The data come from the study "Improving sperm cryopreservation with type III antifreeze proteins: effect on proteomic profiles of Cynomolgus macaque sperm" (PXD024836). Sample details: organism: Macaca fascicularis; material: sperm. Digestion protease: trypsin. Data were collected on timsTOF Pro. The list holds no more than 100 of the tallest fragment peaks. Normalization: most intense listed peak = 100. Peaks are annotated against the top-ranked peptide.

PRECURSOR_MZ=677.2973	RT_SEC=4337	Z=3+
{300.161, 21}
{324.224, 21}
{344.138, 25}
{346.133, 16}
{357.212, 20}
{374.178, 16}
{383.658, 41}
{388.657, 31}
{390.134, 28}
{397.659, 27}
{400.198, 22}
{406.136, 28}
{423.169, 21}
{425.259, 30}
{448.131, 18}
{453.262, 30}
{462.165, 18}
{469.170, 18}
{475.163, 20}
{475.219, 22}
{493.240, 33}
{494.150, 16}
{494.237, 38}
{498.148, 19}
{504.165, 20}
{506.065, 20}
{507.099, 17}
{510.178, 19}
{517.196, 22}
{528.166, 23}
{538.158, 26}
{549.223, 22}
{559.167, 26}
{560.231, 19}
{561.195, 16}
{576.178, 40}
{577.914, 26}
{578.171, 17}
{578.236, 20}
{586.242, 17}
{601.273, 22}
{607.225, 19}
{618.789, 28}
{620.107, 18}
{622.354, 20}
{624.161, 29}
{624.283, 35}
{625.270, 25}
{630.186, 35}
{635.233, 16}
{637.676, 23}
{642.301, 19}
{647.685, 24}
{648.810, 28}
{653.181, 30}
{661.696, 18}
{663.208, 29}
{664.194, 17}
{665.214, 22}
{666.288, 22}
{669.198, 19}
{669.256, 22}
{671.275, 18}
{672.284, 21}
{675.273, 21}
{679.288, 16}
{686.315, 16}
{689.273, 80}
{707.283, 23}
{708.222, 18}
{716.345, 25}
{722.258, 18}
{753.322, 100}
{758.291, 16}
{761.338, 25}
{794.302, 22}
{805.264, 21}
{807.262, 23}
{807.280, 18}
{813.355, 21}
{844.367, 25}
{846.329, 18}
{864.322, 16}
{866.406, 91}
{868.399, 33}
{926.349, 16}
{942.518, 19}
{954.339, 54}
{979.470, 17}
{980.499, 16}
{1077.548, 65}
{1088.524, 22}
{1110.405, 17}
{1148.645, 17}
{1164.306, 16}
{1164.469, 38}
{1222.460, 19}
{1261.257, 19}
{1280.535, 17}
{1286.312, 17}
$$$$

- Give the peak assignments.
  y_4 = 493.24; y_5 = 624.28; y_6 = 753.32; y_7 = 866.41; y_10 2+ = 618.79; b_3 = 344.14; b_5 = 578.24; b_6 = 707.28; b_8 = 954.34; b_10 = 1164.47; y_13-H2O 2+ = 761.34; b_5-H2O = 560.23; b_6-H2O = 689.27; a_6 = 679.29; a_8 = 926.35; int. PLL = 324.22

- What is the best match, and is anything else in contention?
  1. IDDFSESC[Carbamidomethyl]PLLEMMTNK (99%)

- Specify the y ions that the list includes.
  y4, y5, y6, y7 and y10.

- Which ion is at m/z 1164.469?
  It is b_10 at m/z 1164.469: the first 10 residues (IDDFSESCPL), charge 1+.

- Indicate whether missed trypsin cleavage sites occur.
  Missed sites: 0.

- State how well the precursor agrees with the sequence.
  With a calculated m/z of 677.3020, the error comes to -7.0 ppm.